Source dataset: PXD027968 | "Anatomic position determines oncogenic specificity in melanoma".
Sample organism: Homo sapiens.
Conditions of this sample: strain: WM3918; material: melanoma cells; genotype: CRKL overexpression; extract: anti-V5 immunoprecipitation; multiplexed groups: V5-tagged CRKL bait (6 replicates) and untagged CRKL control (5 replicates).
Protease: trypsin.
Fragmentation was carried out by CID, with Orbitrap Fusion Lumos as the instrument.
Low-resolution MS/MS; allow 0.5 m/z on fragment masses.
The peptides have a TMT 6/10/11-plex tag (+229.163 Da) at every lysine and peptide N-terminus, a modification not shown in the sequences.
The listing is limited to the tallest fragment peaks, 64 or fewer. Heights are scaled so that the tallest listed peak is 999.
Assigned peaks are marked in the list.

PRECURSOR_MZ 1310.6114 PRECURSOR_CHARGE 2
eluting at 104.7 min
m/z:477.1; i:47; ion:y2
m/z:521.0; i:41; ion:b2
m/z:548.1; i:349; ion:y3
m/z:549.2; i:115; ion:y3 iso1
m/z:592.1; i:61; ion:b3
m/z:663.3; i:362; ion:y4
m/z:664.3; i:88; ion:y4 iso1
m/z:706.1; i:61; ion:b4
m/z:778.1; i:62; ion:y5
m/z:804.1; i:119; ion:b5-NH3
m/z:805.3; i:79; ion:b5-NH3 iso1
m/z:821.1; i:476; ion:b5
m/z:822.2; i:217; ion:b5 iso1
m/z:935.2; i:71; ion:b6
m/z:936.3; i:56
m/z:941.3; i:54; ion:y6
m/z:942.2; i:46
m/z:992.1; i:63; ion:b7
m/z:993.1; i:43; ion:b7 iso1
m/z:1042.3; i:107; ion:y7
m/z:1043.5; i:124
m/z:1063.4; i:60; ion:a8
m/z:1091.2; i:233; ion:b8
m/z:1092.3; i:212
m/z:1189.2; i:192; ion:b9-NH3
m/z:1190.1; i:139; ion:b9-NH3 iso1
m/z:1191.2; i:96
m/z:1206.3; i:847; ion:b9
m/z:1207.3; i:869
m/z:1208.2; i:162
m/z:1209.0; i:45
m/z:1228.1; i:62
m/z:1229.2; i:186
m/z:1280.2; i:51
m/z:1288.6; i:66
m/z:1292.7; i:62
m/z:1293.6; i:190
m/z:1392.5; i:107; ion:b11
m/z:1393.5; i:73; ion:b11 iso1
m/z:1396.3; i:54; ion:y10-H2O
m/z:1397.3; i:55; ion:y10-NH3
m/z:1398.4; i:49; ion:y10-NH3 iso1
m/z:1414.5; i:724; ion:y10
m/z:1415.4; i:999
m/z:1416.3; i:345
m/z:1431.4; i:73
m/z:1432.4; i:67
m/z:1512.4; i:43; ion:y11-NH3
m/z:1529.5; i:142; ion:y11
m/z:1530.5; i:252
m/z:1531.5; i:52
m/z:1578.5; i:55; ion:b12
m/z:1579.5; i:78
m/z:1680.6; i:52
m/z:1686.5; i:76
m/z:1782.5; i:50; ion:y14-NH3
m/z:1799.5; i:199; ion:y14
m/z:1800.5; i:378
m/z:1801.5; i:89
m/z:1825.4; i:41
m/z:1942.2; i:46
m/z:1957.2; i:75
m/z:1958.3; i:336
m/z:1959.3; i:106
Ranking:
* QYANDNGVDGEWTYDDATK - 99%
Modified residues: only the fixed ones
Molecular formula: C108[13C]8H168N26[15N]2O41
Calculated mass: 2619.2131 Da
Intensity explained: 51%
Bonds covered: 15 of 18
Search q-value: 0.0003
Protein match: Immunoglobulin G-binding protein G (spg, P06654)
Protein positions: 258-276
Stretches of unproven order: Q1-Y2, G10-E11, T18-K19